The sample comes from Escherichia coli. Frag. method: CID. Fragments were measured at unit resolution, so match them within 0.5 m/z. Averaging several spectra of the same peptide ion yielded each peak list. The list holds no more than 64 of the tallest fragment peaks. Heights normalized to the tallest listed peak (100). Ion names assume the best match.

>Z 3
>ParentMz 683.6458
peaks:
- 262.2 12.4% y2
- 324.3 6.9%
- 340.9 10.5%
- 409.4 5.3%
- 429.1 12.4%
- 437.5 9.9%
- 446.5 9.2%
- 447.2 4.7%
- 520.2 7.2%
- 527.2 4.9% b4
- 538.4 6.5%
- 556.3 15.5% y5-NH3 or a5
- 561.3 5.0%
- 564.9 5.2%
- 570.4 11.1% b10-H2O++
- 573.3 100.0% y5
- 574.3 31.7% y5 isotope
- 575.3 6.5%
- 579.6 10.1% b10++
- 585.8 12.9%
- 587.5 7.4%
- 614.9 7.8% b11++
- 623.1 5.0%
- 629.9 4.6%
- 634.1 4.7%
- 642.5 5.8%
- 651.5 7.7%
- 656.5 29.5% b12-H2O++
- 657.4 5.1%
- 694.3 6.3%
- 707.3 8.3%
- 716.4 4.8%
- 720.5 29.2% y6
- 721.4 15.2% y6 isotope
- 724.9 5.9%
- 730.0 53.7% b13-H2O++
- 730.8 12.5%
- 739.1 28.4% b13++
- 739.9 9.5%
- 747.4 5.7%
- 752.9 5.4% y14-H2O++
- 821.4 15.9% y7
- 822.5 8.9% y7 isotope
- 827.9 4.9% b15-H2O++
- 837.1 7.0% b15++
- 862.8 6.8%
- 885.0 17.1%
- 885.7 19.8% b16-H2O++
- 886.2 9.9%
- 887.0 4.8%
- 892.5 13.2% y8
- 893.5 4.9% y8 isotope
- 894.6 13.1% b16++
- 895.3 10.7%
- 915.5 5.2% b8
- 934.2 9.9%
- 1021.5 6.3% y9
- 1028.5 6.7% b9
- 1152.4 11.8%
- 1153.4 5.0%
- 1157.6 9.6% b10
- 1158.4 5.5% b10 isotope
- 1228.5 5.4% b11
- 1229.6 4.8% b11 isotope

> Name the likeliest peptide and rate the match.
FEHIGDDTLEATM(+15.99)PVDSR
Reliability: very strong

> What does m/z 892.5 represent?
The peak at m/z 892.5 is assigned to y8, which represents the last 8 residues (ATMPVDSR), charge 1+.

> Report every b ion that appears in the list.
b4, b8, b9, b10, b11, b13, b15 and b16.

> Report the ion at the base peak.
The m/z 573.3 peak is y5, meaning the last 5 residues (PVDSR), charge 1+.